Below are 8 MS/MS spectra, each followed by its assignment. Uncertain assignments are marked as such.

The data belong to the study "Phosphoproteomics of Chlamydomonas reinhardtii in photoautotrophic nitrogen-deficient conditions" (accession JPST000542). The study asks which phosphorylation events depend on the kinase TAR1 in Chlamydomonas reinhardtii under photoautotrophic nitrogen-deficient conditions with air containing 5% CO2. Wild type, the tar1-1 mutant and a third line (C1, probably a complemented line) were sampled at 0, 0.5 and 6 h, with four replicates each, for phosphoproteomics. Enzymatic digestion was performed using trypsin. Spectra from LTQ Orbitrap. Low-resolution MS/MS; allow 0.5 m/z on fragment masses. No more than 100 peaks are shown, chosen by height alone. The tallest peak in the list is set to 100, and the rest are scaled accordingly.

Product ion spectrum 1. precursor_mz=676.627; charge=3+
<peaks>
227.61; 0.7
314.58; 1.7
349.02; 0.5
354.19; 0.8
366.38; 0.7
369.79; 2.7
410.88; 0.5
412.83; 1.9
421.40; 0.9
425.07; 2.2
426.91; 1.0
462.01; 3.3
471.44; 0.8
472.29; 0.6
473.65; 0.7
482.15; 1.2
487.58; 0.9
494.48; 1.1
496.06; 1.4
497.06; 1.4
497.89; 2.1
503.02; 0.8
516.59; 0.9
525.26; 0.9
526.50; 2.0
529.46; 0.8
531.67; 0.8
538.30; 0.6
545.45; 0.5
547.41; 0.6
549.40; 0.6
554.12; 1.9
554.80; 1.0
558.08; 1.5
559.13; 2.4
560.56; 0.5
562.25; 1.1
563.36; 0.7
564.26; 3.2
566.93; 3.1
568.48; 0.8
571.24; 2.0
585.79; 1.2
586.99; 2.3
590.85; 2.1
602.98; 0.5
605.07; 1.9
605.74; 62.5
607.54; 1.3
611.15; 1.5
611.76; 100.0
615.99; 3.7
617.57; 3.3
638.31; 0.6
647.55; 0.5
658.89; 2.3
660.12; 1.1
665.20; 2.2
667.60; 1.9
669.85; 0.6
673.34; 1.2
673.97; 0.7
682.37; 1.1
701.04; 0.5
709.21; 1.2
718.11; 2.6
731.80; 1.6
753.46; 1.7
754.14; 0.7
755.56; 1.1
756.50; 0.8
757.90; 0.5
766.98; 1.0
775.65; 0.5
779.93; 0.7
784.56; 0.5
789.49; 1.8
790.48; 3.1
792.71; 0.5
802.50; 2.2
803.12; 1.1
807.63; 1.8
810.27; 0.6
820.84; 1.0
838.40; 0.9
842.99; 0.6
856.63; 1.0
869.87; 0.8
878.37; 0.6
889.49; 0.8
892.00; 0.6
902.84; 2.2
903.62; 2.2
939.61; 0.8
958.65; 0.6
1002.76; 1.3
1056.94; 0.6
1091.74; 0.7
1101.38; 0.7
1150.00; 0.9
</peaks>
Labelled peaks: y15++ (802.50); y16+++ (559.13); b4 (425.07); y14-H3PO4++ (718.11)
First choice: [Gln->pyro-Glu]-QELAAADRTS[Phospho]AGS[Phospho]RGPAAR - 55%; or [Gln->pyro-Glu]-QELAAADRT[Phospho]SAGS[Phospho]RGPAAR - 25%; or [Gln->pyro-Glu]-QELAAADRT[Phospho]S[Phospho]AGSRGPAAR - 10%
Localization is not certain.

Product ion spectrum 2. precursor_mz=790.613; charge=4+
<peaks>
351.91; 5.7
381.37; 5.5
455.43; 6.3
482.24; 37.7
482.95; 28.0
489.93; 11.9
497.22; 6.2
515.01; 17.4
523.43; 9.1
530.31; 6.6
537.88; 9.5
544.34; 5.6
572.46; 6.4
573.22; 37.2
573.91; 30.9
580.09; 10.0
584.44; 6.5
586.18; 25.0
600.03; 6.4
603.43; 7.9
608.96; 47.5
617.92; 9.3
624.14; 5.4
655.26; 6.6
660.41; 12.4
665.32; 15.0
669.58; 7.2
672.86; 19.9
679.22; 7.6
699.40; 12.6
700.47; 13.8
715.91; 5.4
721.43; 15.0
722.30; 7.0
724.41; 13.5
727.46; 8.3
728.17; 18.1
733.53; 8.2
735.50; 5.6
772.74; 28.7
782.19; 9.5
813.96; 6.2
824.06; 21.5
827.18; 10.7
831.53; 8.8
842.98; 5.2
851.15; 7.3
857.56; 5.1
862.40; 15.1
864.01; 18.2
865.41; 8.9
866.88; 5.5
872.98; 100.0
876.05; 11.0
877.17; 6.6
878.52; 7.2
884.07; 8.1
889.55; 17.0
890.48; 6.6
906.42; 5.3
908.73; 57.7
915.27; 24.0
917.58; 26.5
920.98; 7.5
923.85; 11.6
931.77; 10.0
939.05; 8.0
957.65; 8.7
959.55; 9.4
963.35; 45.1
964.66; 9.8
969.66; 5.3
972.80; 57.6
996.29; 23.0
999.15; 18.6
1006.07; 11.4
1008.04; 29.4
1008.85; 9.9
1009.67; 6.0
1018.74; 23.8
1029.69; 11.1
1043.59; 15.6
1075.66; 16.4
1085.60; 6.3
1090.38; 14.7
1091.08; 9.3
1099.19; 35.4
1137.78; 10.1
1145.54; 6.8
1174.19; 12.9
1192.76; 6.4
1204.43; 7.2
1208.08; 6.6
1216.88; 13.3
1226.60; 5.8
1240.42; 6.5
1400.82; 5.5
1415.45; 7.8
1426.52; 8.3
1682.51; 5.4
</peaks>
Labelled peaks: y4 (586.18); y7 (963.35); y7++ (482.24); y11++ (660.41); y16++ (872.98); y17++ (908.73); y18++ (972.80); y19++ (1008.04); y20++ (1043.59); b4 (497.22); b10++ (537.88); b11 (1145.54); b11++ (573.22); b12++ (608.96); b13++ (672.86); b14 (1415.45); b17 (1682.51); b19++ (920.98); b23++ (1099.19); y5-H3PO4 (655.26); y7-H3PO4 (865.41); y8-H3PO4++ (489.93); y16-H2O++ (864.01); y19-H2O++ (999.15); y16-H3PO4++ or y15++ (824.06)
First choice: [Acetyl]-ADHMSSAFGQAAQAPLGGTGADLPLS[Phospho]PQWR - 99%
Modified residues: acetylation on the N-terminus and phosphorylation on S26

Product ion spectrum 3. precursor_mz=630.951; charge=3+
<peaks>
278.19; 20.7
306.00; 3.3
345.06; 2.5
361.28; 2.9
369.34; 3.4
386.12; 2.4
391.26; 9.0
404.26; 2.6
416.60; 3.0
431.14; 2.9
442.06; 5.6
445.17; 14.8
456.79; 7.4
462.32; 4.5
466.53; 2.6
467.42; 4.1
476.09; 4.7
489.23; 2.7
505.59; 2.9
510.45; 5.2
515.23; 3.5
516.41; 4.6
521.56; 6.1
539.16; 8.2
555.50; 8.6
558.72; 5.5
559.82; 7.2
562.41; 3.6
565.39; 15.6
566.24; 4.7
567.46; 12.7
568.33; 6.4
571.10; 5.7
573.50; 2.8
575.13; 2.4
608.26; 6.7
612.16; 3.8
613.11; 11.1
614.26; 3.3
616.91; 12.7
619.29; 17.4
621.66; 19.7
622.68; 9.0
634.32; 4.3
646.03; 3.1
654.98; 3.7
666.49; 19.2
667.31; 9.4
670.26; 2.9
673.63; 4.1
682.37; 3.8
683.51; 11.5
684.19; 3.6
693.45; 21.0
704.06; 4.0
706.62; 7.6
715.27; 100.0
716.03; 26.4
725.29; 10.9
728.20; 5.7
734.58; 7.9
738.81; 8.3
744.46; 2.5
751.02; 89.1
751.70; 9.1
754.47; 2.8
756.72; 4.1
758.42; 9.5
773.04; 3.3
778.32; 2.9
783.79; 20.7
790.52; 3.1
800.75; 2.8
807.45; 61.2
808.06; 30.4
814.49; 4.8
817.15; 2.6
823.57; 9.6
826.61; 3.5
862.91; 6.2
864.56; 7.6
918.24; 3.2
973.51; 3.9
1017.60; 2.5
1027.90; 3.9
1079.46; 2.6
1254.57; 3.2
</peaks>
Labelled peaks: y11++ (715.27); y12++ (751.02); y13++ (807.45); y14++ (864.56); b2 (278.19); b3 (391.26); b4 (462.32); b9 (1017.60); b12++ (725.29); y3-H3PO4 (345.06); y13-H3PO4++ (758.42); y11-H3PO4++ or y10++ (666.49)
First choice: YNLAPTVEEM[Oxidation]RQS[Phospho]TR - 65%; or YNLAPTVEEM[Oxidation]RQST[Phospho]R - 25%
Localization is not certain.

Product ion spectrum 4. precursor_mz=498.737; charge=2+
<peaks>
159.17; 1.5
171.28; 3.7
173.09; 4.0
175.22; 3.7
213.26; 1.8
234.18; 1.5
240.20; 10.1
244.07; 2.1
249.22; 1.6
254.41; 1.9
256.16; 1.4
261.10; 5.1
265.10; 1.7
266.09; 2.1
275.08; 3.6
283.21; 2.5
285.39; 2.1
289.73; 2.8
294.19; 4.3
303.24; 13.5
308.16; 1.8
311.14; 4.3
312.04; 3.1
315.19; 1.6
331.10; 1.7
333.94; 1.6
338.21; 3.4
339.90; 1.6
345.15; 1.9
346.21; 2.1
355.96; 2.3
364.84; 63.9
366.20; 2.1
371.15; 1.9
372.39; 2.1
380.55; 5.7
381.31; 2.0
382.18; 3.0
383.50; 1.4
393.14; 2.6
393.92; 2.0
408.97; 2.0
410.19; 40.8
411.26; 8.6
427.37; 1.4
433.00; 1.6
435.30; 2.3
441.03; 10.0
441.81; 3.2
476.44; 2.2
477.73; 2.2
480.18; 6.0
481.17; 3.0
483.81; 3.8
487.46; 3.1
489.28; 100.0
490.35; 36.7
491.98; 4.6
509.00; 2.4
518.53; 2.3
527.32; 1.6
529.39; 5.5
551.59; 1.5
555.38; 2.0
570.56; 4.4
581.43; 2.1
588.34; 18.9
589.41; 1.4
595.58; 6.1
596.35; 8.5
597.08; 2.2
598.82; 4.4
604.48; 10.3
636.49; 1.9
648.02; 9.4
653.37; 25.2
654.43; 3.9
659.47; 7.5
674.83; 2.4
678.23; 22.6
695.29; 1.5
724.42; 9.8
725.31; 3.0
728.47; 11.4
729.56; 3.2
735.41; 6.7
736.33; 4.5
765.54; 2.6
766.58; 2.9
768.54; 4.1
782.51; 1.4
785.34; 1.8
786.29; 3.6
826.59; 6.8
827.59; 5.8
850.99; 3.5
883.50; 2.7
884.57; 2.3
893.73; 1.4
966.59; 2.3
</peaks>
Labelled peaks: y1 (175.22); y2 (303.24); y3 (489.28); y4 (588.34); y5 (659.47); y7 (883.50); b2 (171.28); b3 (338.21); y6-H3PO4 (728.47); y6-H3PO4++ (364.84); b3-H3PO4 (240.20); b4-H3PO4 (311.14); b5-H3PO4 (410.19); b6-H3PO4 (596.35); b7-H3PO4 (724.42); b5-H3PO4 13C (411.26); y3 13C (490.35); y4 13C (589.41); b7-H3PO4 13C (725.31); y6-H3PO4 13C (729.56)
First choice: LGS[Phospho]AVWQR - 99%
Modified residues: phosphorylation on S3

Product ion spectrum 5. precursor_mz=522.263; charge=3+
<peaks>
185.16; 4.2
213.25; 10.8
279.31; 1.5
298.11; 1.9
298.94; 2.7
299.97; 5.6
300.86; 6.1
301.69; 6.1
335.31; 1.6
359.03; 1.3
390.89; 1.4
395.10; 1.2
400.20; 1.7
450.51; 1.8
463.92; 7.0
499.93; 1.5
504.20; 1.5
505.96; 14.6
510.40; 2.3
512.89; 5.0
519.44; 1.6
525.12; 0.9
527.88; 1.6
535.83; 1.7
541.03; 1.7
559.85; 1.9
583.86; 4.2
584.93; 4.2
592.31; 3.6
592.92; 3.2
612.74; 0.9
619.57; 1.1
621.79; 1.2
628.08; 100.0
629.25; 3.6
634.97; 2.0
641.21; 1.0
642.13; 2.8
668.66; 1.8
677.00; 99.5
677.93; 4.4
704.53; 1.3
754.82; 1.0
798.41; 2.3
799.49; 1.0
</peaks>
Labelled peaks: y5++ (300.86); y12++ (677.00); b2 (213.25); y9-H3PO4++ (463.92); y11-H3PO4++ (592.31); y12-H3PO4++ (628.08); a2 (185.16)
First choice: IVAEQGAES[Phospho]RPLSK - 50%; or IVAEQGAESRPLS[Phospho]K - 45%
Localization is not certain.

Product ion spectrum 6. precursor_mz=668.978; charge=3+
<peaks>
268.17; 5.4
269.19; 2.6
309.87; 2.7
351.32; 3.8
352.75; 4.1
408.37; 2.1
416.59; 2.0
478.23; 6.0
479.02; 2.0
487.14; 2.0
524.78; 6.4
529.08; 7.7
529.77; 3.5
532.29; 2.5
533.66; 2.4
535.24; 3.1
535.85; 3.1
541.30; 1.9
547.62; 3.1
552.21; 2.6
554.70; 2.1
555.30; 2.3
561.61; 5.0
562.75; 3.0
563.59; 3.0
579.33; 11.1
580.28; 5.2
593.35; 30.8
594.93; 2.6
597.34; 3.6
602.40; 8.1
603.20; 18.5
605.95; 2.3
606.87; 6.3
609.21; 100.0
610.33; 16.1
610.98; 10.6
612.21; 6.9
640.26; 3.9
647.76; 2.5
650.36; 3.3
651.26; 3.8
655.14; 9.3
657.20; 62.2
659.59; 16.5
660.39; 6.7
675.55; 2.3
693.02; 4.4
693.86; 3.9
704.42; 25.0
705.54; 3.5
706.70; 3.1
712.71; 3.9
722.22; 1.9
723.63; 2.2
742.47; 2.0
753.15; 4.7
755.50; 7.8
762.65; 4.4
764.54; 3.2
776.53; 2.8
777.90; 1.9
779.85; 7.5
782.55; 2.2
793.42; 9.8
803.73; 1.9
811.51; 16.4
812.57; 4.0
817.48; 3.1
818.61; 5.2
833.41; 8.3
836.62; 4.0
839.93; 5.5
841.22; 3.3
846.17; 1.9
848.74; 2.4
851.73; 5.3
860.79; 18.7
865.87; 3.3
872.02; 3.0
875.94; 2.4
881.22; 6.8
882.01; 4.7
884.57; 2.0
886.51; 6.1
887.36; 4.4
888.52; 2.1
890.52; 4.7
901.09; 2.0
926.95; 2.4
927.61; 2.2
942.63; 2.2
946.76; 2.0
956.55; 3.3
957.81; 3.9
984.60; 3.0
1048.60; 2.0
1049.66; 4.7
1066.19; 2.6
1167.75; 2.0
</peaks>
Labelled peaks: y6 (704.42); y15++ (860.79); y10-H2O++ (603.20); y16-H3PO4+++ (593.35); b11-H3PO4++ (602.40); y6 13C (705.54)
First choice: ERPLSAQS[Phospho]NTHPELM[Oxidation]AK - 90%; or ERPLSAQSNT[Phospho]HPELM[Oxidation]AK - 5%
Localization is not certain.
Modified residues: phosphorylation on S8 and oxidation on M15

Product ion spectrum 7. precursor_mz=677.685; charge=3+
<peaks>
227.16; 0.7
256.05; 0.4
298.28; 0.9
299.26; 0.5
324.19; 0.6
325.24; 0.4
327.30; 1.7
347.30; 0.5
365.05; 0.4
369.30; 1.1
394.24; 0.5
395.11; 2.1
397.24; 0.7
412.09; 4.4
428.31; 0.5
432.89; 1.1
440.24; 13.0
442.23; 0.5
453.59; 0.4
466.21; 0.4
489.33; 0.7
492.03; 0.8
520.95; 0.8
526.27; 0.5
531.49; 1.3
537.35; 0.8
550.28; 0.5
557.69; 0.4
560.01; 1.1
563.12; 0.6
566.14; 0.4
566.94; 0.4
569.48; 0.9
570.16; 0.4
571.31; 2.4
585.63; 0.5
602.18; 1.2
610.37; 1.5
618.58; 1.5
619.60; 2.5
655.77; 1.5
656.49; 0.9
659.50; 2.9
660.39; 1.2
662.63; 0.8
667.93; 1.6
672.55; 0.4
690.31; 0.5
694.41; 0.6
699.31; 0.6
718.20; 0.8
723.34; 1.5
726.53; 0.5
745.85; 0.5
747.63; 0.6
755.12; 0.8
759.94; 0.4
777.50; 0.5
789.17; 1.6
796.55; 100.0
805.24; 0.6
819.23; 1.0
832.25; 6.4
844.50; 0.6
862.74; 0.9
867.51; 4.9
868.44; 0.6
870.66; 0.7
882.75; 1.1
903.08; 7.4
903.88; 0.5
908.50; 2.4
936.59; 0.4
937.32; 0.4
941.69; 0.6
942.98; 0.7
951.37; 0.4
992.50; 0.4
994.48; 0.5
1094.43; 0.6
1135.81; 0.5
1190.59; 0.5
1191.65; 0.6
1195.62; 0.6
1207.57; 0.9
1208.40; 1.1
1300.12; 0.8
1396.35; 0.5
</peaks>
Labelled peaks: y5 (619.60); y17++ (796.55); y18++ (832.25); y19++ (867.51); y20++ (903.08); b5 (440.24)
First choice: LLAAAPPPPAAAATAAGHS[Phospho]PAK - 85%; or LLAAAPPPPAAAAT[Phospho]AAGHSPAK - 5%
Localization is not certain.
Modified residues: phosphorylation on S19

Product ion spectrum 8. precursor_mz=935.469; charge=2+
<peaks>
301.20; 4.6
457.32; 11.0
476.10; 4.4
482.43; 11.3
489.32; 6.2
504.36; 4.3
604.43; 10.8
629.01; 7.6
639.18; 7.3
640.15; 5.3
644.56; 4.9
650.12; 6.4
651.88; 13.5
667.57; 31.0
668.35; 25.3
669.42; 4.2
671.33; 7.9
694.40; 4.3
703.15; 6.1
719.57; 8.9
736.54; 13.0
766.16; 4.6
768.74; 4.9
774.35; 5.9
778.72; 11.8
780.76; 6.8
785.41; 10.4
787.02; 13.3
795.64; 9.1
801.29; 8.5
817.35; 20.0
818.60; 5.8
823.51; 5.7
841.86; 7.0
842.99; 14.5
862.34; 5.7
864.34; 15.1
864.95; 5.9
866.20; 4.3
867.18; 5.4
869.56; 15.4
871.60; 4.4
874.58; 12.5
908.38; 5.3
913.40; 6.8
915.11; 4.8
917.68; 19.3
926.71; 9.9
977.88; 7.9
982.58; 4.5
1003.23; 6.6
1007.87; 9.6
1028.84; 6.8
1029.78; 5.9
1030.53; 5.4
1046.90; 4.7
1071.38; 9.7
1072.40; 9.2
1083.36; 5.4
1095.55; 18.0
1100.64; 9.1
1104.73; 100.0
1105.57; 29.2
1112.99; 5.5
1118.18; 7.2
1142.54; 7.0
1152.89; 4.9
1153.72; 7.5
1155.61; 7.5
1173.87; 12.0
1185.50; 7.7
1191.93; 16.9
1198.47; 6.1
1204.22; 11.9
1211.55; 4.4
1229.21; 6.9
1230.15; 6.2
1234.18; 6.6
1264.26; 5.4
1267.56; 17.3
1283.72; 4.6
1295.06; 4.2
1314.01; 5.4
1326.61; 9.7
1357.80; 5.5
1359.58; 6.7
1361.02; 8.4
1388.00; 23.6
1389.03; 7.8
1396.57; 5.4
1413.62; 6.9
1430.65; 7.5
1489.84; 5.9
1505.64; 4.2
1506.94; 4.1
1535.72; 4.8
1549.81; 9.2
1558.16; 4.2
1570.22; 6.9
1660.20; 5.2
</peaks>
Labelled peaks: y3 (301.20); y4 (457.32); y6 (667.57); y7 (795.64); y9 (1007.87); y10 (1104.73); y13 (1388.00); y7-NH3 (778.72); b5-H3PO4 (482.43); b12-NH3 (1283.72); b14-H3PO4++ (736.54); b15-H3PO4++ or b14++ (785.41); prec-H2O++ (926.71); y10 13C (1105.57); y13 13C (1389.03)
First choice: APS[Phospho]M[Oxidation]PSVPVLQPLRPQG - 98%
Modified residues: phosphorylation on S3 and oxidation on M4